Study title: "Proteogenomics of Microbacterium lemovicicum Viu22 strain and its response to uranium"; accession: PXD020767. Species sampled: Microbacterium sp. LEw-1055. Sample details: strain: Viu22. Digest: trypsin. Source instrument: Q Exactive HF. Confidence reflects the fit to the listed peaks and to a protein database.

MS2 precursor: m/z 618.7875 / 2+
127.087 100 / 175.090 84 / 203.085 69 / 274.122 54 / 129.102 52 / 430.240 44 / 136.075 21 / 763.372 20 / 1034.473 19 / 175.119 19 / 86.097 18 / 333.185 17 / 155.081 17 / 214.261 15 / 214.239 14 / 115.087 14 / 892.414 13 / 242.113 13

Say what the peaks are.
175.119: y1, 430.240: y4, 763.372: y7, 892.414: y8, 203.085: b2, 274.122: b3, 175.090: a2

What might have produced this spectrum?
1) AMAAEGFESPAR (confident, 99%)

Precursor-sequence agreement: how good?
Compared with the calculated m/z (618.7875), the error amounts to 0.0 ppm.